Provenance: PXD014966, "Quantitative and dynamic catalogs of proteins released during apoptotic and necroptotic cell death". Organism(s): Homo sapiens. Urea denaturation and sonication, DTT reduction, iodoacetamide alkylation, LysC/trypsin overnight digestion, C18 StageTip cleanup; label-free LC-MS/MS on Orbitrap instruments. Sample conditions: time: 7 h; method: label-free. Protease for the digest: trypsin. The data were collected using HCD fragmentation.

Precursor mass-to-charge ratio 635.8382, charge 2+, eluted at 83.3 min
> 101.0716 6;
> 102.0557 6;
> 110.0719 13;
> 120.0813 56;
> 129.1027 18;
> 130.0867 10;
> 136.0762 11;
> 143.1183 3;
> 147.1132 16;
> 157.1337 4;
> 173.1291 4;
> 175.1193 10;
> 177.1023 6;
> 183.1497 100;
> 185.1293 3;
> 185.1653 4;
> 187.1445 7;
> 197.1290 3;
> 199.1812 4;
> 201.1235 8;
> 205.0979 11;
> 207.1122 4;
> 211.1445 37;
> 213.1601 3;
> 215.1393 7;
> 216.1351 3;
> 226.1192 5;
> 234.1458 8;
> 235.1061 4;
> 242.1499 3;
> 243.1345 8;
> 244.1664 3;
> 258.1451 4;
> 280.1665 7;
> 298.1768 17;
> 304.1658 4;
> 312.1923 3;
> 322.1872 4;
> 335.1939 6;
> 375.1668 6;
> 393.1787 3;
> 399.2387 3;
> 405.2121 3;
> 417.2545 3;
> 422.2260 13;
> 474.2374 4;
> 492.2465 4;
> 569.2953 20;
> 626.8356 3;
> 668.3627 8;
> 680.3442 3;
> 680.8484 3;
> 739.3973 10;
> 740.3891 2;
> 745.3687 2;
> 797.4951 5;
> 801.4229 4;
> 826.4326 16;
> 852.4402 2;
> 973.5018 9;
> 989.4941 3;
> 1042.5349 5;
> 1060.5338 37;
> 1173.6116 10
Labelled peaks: 120.0813 (immonium F); 129.1027 (y1-H2O); 130.0867 (y1-NH3); 147.1132 (y1); 173.1291 (internal LS-CO); 183.1497 (a2); 201.1235 (internal LS); 207.1122 (internal SF-CO); 211.1445 (b2); 216.1351 (y2-H2O); 234.1458 (y2); 235.1061 (internal SF); 258.1451 (internal SAV); 280.1665 (b3-H2O); 298.1768 (b3); 335.1939 (y3); 393.1787 (internal SFSA); 405.2121 (internal FSAV); 422.2260 (y4); 569.2953 (y5); 626.8356 (parent-H2O^2+); 668.3627 (y6); 739.3973 (y7); 826.4326 (y8); 973.5018 (y9); 1060.5338 (y10); 1173.6116 (y11)
Best hit: PLSFSAVFSTSK (prob. 99%)
Modifications: none; Monoisotopic mass: 1269.6605 Da; Share of listed intensity explained: 71%; Bond coverage: 11 of 11; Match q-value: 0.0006; Protein match: Synergin gamma (SYNRG, Q9UMZ2); Organism: Homo sapiens